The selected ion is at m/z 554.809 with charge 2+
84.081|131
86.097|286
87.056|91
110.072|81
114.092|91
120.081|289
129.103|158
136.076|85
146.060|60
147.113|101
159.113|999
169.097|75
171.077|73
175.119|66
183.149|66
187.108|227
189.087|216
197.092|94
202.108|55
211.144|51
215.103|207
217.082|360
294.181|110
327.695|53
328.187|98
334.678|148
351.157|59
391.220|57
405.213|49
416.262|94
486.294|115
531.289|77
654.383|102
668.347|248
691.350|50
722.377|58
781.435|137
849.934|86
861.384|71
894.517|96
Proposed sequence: (+42.01)-TALIHDGLAR - good
Modified residues: acetylation on the N-terminus | Share of listed intensity explained: 34% | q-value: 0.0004 | From protein: Small ribosomal subunit protein eS12 (Rps12, P63323) | Protein positions: 24-33 | Protein's organism: Mus musculus | Precursor neutral mass: 1107.603 Da | Order taken from the database: T1-A2, G7-A9
Assignments:
m/z 175.119: y1
m/z 416.262: y4
m/z 531.289: y5
m/z 668.347: y6
m/z 334.678: y6^2
m/z 781.435: y7
m/z 391.220: y7^2
m/z 894.517: y8
m/z 215.103: b2
m/z 328.187: b3
m/z 197.092: b2-18
m/z 187.108: a2
m/z 86.097: Imm-L/I
m/z 110.072: Imm-H

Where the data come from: Sample species: Mus musculus. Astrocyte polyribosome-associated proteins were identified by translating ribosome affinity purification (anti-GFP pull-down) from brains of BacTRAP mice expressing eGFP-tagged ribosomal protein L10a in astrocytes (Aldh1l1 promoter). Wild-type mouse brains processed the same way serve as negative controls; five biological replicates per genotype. Protein cleavage by trypsin. The measurements used Q Exactive HF as the mass spectrometer and HCD for fragmentation.